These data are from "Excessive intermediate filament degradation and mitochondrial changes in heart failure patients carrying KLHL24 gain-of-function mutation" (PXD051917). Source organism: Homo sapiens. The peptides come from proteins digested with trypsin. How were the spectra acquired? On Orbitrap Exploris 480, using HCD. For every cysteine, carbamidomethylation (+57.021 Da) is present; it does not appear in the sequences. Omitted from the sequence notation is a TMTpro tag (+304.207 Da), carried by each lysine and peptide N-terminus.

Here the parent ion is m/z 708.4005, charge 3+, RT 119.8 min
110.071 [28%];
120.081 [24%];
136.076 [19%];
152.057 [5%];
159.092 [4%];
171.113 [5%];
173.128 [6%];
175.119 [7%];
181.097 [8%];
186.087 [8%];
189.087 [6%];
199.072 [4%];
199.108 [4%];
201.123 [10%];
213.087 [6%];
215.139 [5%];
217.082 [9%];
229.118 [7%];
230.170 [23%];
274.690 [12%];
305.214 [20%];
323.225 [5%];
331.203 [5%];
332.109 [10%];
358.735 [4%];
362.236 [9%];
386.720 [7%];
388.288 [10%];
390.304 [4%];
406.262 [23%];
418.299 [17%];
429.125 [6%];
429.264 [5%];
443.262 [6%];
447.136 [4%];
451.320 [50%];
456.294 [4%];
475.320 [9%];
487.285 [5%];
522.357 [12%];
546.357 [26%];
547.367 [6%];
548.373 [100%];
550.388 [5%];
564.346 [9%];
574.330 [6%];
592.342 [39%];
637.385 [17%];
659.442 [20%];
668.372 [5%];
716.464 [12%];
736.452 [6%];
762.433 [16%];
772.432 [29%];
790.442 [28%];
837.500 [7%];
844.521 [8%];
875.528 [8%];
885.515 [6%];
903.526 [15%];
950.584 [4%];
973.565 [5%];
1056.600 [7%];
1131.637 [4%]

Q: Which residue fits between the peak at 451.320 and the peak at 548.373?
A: The gap comes to 97.053. The residue that fits is proline (P), residue mass 97.053.

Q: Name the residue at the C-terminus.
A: The residue is lysine (K).

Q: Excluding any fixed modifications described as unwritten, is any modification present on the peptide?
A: None to report.

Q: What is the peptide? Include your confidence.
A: TWPTILDTDDIPK (0.99)

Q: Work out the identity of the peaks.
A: {"y2": 548.373, "y1": 451.320, "b2": 592.342, "b4-H2O": 772.432, "b4": 790.442, "b1": 406.262, "intact tag": 305.214, "b5": 903.526, "y2++": 274.690, "internal DTD": 332.109, "internal LD-CO": 201.123, "internal DT": 217.082, "a2": 564.346, "a5": 875.528, "internal PT-H2O": 181.097, "internal LD": 229.118, "b2-H2O": 574.330, "internal DT-CO": 189.087, "b5-H2O": 885.515, "internal TI": 215.139, "internal PT-CO": 171.113, "internal DTDD": 447.136, "internal DT-H2O": 199.072, "b7": 1131.637, "internal PT": 199.108, "imm. W": 159.092}
Likely interfering peptide: IQIGQETVITVDAK [z=3] - y2 522.357, b2 546.357, y3 637.385, b3 659.442, b4 716.464, y4 736.452, y5 837.500, b5 844.521, y6 950.584, b6 973.565